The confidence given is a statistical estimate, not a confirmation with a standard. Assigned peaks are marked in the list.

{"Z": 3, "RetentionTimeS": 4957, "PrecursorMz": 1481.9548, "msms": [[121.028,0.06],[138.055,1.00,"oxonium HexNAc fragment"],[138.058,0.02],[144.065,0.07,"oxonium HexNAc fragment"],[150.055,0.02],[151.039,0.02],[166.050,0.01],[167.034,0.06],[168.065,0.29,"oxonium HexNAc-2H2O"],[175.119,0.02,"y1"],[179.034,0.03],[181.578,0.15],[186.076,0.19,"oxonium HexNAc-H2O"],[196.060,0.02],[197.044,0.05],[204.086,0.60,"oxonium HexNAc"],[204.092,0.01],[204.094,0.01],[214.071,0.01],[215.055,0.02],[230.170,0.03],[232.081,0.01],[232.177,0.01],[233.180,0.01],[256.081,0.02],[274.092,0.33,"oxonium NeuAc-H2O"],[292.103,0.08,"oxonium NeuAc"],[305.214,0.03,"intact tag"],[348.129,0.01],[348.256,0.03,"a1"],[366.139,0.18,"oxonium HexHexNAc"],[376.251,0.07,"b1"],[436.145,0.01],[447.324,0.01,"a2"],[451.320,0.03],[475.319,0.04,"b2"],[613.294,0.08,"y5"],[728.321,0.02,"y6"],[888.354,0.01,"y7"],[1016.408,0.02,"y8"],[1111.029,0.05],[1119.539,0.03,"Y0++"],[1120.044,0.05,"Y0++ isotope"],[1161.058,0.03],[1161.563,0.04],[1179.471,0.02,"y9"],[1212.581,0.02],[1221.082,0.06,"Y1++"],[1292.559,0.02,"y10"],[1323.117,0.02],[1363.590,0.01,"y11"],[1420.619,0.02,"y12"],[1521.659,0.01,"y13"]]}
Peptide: (+304.21)-AVN(+2204.77)QTGALYQC(+57.02)DYSTSR picked at isotope +1
How sure: probable, 90%
Chemical formula: C172[13C]7H285N31[15N]2O94S
Calculated monoisotopic mass: 4441.8432 Da
Matched intensity: 80%
Precursor neutral mass: 4442.843 Da (M+1 peak)

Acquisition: Sample species: Mus musculus. The study asks how the Parkinson's disease-linked LRRK2 G2019S variant, and a kinase-dead D1994A mutant, change LRRK2 substrate phosphorylation in mouse bone marrow-derived macrophages after lysosomal damage. Wild-type and mutant macrophages, untreated or treated with LLOMe, were compared by TMTpro 16-plex proteomics and phosphoproteomics with four replicates per condition. Sample details: material: bone marrow-derived macrophages. Proteolysis: trypsin. How were the spectra acquired? On Orbitrap Eclipse, using HCD.